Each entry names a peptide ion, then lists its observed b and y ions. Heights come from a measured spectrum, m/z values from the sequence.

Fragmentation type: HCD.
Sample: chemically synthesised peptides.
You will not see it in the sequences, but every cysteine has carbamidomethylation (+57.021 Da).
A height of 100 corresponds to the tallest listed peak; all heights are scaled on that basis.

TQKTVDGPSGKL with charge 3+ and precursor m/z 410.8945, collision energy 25
501.285 100% y10 2+
251.155 71% y5 2+
558.325 59% y6
404.250 52% y4
673.352 49% y7
279.666 36% y6 2+
230.114 27% b2
337.179 21% y7 2+
317.218 20% y3
132.102 17% y1
565.314 14% y11 2+
730.373 13% b7
459.256 10% b4
550.291 10% b11 2+
873.468 9% y9
260.197 8% y2
358.208 8% b3
365.690 7% b7 2+
772.420 6% y8
414.217 3% b8 2+
971.479 2% b10

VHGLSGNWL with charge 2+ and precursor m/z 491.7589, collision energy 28
665.337 100% b7
851.416 33% b8
132.102 29% y1
237.135 18% b2
318.181 14% y2
407.240 13% b4
551.294 10% b6
494.272 8% b5
294.156 7% b3
426.212 4% b8 2+

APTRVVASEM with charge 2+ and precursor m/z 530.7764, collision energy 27
150.058 100% y1
911.495 89% b9
624.383 65% b6
695.420 64% b7
782.452 55% b8
279.101 17% y2
495.258 17% y9 2+
456.251 16% b9 2+
366.133 15% y3
437.170 12% y4
525.314 11% b5
892.456 11% y8
391.730 10% b8 2+
348.214 9% b7 2+
312.695 9% b6 2+
426.246 6% b4
169.097 6% b2
989.508 3% y9
536.238 2% y5
791.408 2% y7
270.145 1% b3

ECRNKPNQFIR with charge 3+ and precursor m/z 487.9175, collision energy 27
387.716 100% y6 2+
688.320 60% b5
435.271 52% y3
774.426 49% y6
563.330 47% y4
677.373 38% y5
175.119 33% y1
393.190 16% b6 2+
288.203 12% y2
666.851 10% y10 2+
560.225 10% b4
450.211 10% b7 2+
451.764 9% y7 2+
644.317 9% b10 2+
514.241 9% b8 2+
586.836 8% y9 2+
508.785 8% y8 2+
587.775 7% b9 2+
446.182 5% b3
344.663 3% b5 2+
290.081 3% b2
282.169 2% y4 2+

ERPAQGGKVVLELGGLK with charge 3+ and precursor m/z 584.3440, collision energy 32
828.519 100% y8
729.451 83% y7
462.257 82% b9 2+
696.342 61% b7
927.587 46% y9
824.437 43% b8
616.366 36% y6
487.324 28% y5
286.151 26% b2
582.299 26% b5
511.791 24% b10 2+
147.113 19% y1
374.240 18% y4
639.321 17% b6
733.440 15% y15 2+
412.722 14% b8 2+
632.854 9% b12 2+
923.506 8% b9
746.418 8% b15 2+
454.241 8% b4
317.218 6% y3
528.345 5% y10 2+
568.333 5% b11 2+
260.197 5% y2
802.960 5% b16 2+
585.366 3% y12 2+
320.164 3% b6 2+
689.396 3% b13 2+
1055.682 2% y10
1169.725 2% y12
1022.574 2% b10
556.856 2% y11 2+
811.491 2% y16 2+
649.396 2% y13 2+
414.763 1% y8 2+
348.675 1% b7 2+
365.229 1% y7 2+
717.907 1% b14 2+
684.914 1% y14 2+
1112.704 1% y11
291.653 1% b5 2+

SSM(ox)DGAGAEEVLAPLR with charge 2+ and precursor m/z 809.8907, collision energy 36
1054.589 100% y10
385.256 65% y3
456.293 42% y4
926.531 41% y8
175.119 37% y1
1182.648 36% y12
797.488 29% y7
1297.675 24% y13
1125.626 24% y11
997.568 23% y9
668.445 18% y6
569.377 18% y5

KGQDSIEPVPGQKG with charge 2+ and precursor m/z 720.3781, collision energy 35
486.267 100% y5
954.489 39% b9
204.134 26% y2
758.368 24% b7
682.388 15% y7
314.182 13% b3
429.209 10% b4
629.325 10% b6
389.214 9% y4
332.193 6% y3
1011.547 4% y10
516.241 4% b5
855.421 4% b8
811.431 4% y8
186.124 3% b2
1236.622 3% b12
1108.563 3% b11
1126.574 3% y11
1311.654 2% y13
924.515 2% y9
585.336 2% y6
428.214 2% b8 2+

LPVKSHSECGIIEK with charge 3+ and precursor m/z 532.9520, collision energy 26
742.382 100% y13 2+
693.856 53% y12 2+
644.322 25% y11 2+
604.808 19% b11 2+
719.376 12% y6
147.113 9% y1
211.144 9% b2
548.266 8% b10 2+
661.350 8% b12 2+
725.872 7% b13 2+
935.450 7% y8
580.274 6% y10 2+
276.155 6% y2
559.345 5% y5
848.418 5% y7
375.219 5% b7 2+
1159.541 5% y10
439.740 4% b8 2+
468.229 4% y8 2+
662.398 4% b6
389.239 4% y3
360.191 4% y6 2+
331.703 3% b6 2+
310.213 3% b3
1208.609 1% b11
536.758 1% y9 2+
519.755 1% b9 2+
1072.509 1% y9
1095.525 1% b10